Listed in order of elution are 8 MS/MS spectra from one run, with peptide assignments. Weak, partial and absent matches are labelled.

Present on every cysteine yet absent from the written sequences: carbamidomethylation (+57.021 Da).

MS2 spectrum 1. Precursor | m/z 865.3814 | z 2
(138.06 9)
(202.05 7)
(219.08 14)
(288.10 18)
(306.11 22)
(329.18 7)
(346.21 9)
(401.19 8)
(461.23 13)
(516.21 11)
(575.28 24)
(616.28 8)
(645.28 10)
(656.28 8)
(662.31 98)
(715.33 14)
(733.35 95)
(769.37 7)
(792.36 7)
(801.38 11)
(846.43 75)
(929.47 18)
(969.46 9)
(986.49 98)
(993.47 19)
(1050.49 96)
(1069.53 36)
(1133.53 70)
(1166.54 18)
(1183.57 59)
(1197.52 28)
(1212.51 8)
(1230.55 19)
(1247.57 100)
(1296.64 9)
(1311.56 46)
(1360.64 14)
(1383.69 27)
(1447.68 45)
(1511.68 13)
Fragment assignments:
- 662.31: y6
- 733.35: y7
- 846.43: y8
- 1311.56: y12
- 1197.52: y11
- 575.28: y5
- 306.11: b3
- 288.10: b3-18
- 219.08: b2
- 715.33: y7-18
- 1511.68: y14
- 461.23: y4
- 516.21: b5-17
- 645.28: y6-17
- 346.21: y3
- 401.19: b4-18
- 329.18: y3-17
Shortlist:
#1 AM[+15.9949]SLNM[+31.9898]GMLASNDQAK, tentative
#2 AM[+15.9949]SLNMGM[+31.9898]LASNDQAK, speculative
Source protein: Mitochondrial substrate carrier protein (CHLRE_16g672650v5, A0A2K3CVN0)
Taxon: Chlamydomonas reinhardtii

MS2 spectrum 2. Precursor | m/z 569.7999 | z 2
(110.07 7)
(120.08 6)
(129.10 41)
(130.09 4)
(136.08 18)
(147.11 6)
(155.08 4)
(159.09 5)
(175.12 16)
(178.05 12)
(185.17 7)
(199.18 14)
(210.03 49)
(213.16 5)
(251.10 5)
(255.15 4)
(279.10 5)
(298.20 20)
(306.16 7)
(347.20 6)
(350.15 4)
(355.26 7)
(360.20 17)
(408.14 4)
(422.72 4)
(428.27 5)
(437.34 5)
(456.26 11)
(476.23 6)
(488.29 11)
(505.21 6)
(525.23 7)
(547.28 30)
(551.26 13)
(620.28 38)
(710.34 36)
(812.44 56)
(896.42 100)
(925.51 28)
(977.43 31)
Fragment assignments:
- 896.42: y7
- 129.10: y1-18
- 710.34: y6
- 547.28: y5
- 136.08: Imm-Y
- 147.11: y1
- 347.20: y3
- 159.09: Imm-W
- 428.27: b3
- 422.72: b7-18^2
- 130.09: y1-17
Shortlist:
#1 LKWYAEAEK as its M+1 isotope, firm
Explained intensity: 39%
Bond coverage: 5 of 8
Order not fixed by the main ion series: L1-K2, A5-E6, A7-E8

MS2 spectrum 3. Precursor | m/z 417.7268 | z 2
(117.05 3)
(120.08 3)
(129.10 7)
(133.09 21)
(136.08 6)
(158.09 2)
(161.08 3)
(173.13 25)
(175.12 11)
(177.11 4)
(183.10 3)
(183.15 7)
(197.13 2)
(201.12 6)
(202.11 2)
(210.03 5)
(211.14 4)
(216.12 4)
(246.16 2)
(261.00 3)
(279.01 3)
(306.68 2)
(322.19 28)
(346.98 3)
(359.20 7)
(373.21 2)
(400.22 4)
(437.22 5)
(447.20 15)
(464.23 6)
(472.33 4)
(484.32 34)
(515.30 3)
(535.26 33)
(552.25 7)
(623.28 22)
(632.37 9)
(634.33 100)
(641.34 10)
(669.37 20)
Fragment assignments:
- 634.33: y5
- 535.26: y4
- 173.13: a2
- 447.20: y3-17
- 175.12: y1
- 201.12: b2
- 464.23: y3
- 246.16: y2
- 158.09: y1-17
Shortlist:
#1 SIVAW[+31.9898]AR, good
Explained intensity: 45%
Bond coverage: 5 of 6
Source protein: Uncharacterized protein (CHLRE_02g073600v5, A8I9S4)
Taxon: Chlamydomonas reinhardtii
Order not fixed by the main ion series: S1-I2

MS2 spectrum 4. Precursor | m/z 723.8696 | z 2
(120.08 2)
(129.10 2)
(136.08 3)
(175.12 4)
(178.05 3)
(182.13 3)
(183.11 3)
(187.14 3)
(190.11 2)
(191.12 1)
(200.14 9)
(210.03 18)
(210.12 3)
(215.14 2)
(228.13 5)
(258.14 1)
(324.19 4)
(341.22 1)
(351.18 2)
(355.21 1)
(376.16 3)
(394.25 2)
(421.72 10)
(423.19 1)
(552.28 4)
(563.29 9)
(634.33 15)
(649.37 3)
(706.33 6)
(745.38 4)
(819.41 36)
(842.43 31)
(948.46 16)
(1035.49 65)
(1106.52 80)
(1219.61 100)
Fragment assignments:
- 1219.61: y11
- 1106.52: y10
- 1035.49: y9
- 819.41: y7
- 948.46: y8
- 634.33: y5
- 563.29: y4
- 200.14: a2
- 228.13: b2
- 175.12: y1
- 324.19: b3-17
- 376.16: y2-17
- 210.12: b2-18
- 394.25: b4-18
- 341.22: b3
Shortlist:
#1 QVIASEGQAGLW[+31.9898]R, good
Explained intensity: 77%
Bond coverage: 8 of 12
Source protein: Envelope protein (LIP-36G2, O24451)
Taxon: Chlamydomonas reinhardtii
Order not fixed by the main ion series: Q1-V2, G7-Q8, G10-W12

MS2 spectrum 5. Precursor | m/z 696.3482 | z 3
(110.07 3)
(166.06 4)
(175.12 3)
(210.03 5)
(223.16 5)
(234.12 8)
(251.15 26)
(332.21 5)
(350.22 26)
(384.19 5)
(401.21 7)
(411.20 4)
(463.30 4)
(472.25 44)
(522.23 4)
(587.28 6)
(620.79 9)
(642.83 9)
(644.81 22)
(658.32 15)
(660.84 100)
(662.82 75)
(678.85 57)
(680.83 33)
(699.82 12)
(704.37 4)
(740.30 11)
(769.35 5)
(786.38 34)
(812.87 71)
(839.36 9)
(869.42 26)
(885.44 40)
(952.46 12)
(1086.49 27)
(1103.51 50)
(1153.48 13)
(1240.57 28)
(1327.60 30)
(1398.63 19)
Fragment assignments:
- 812.87: y14^2
- 1103.51: y9
- 472.25: y4
- 885.44: y8
- 786.38: y7
- 1327.60: y11
- 1240.57: y10
- 1086.49: y9-17
- 350.22: b3
- 251.15: b2
- 869.42: y15^2
- 1398.63: y12
- 658.32: y6
- 699.82: y12^2
- 740.30: PEASHW[+31.9898] internal
- 620.79: y10^2
- 401.21: y3
- 587.28: y5
- 769.35: y7-17
- 332.21: b3-18
- 384.19: y3-17
- 223.16: a2
- 522.23: PEASH internal
- 463.30: b4
- 110.07: Imm-H
- 175.12: y1
Shortlist:
#1 LHVLPEASHW[+31.9898]VQADAPER, good
Explained intensity: 59%
Bond coverage: 14 of 17
Source protein: AB hydrolase-1 domain-containing protein (CHLRE_12g540550v5, A0A2K3D6X9)
Taxon: Chlamydomonas reinhardtii
Order not fixed by the main ion series: L1-H2, P5-E6, P16-E17

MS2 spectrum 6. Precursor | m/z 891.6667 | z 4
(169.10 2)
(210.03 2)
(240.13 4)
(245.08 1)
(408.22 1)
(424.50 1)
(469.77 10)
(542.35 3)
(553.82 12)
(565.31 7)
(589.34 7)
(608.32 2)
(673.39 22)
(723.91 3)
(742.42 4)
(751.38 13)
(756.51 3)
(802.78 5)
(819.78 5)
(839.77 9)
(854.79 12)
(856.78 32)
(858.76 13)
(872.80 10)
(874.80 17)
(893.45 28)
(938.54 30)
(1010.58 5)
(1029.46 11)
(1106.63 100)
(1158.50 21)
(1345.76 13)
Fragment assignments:
- 1106.63: y11
- 938.54: y9
- 673.39: y14^2
- 1158.50: b10
- 1345.76: y14
- 751.38: b7
- 553.82: y11^2
- 1029.46: b9
- 469.77: y9^2
- 589.34: y12^2
- 565.31: b5
- 240.13: PAA internal
- 742.42: y7
- 723.91: y15^2
- 542.35: y5
- 169.10: PA internal
- 408.22: PAAPA internal
- 245.08: DE internal
Shortlist:
#1 RPPVDADYDEGDADDELDETPAAPAPVAEAAKPR, good
Explained intensity: 65%
Bond coverage: 11 of 33
Source protein: Proton pump-interactor 1 (CHLRE_03g194350v5, A0A2K3DYI3)
Taxon: Chlamydomonas reinhardtii
Order not fixed by the main ion series: R1-D5, A6-D7, Y8-D9, G11-E19, P21-A22, P24-A25, P26-V27, A28-E29, A30-R34

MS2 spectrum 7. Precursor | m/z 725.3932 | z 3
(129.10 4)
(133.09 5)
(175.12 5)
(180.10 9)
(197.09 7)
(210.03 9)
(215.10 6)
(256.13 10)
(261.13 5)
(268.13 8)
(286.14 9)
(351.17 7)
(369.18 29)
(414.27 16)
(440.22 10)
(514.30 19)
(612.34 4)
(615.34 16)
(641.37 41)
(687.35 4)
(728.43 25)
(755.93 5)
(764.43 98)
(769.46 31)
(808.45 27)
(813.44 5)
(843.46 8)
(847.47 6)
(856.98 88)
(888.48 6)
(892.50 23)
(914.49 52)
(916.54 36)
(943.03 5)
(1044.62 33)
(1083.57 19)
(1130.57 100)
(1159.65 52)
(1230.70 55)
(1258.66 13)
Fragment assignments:
- 1130.57: y10
- 914.49: y8
- 728.43: y6
- 514.30: y4
- 615.34: y5
- 1258.66: y11
- 843.46: y7
- 261.13: b2
- 175.12: y1
Shortlist:
#1 LM[+15.9949]QTVVLNKSEADLTPLER as its M+1 isotope, good
Explained intensity: 27%
Bond coverage: 9 of 18
Source protein: Uncharacterized protein (CHLRE_01g017050v5, A0A2K3E5T9)
Taxon: Chlamydomonas reinhardtii
Order not fixed by the main ion series: L1-M2, Q3-N8, S10-E11, P16-E18

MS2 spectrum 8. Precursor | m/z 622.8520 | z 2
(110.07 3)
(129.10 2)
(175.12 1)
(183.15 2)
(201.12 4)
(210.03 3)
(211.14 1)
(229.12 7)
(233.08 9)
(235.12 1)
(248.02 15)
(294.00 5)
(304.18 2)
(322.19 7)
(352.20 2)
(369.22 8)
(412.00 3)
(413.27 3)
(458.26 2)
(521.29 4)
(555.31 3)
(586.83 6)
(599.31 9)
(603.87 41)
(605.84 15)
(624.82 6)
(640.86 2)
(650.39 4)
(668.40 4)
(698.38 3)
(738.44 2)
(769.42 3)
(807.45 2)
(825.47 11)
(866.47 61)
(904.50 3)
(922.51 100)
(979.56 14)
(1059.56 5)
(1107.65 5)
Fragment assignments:
- 922.51: y8
- 825.47: y7
- 322.19: b3
- 1059.56: y9
- 521.29: y9-18^2
- 904.50: y8-18
- 110.07: Imm-H
- 304.18: b3-18
- 738.44: y6
- 807.45: y7-18
- 175.12: y1
Shortlist:
#1 IAHPSFFVGLR as its M+1 isotope, firm
Explained intensity: 37%
Bond coverage: 5 of 10
Source protein: Squalene monooxygenase (CHLRE_17g734644v5, A0A2K3CR99)
Taxon: Chlamydomonas reinhardtii
Order not fixed by the main ion series: I1-A2, F6-L10

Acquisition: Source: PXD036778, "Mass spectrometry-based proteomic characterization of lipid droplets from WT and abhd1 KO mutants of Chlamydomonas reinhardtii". Sample from Chlamydomonas reinhardtii. Sample details: material: isolated lipid droplets; treatment: nitrogen starvation; genotype: wild type. Protein cleavage by trypsin. Measured on Q Exactive HF.